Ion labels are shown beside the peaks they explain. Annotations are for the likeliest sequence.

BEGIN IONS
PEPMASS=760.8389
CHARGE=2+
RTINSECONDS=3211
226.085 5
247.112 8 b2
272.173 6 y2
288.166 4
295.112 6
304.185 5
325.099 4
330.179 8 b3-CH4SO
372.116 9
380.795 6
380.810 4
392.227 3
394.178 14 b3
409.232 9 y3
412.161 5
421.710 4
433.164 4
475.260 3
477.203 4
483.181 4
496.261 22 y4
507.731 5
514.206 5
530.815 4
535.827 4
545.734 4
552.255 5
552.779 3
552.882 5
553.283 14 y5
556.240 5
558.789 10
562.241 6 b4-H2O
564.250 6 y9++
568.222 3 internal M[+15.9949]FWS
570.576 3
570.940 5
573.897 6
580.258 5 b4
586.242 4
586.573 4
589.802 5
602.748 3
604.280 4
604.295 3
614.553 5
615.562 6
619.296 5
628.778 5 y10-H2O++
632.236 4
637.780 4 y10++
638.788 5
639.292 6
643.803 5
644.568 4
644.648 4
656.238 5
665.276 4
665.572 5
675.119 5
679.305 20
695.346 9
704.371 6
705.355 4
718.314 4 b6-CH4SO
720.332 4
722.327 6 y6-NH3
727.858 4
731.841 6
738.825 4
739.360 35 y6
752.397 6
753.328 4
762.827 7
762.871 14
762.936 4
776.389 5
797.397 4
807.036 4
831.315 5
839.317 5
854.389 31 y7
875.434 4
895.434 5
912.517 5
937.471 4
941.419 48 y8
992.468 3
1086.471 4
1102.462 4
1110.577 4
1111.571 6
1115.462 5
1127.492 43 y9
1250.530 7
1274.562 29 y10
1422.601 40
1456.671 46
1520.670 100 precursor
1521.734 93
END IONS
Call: VM[+15.9949]FWSDWGSHPR (confidence 99%)
Theoretical neutral mass: 1519.6667 Da
Precursor mass error: -2.2 ppm
Matched intensity: 42%
Cleavages seen: 9 of 11
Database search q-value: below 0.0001
From protein: Low-density lipoprotein receptor-related protein 2 (LRP2, F1N6H1)
Location: 1567-1578
Taxon: Bos taurus
Precursor neutral mass: 1519.663 Da
Order not shown by the fragments: V1-M2, P11-R12

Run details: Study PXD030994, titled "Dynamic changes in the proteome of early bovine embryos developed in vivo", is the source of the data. The sample was obtained from Bos taurus. The proteins were cleaved with trypsin. The experiment used timsTOF Pro as its mass spectrometer.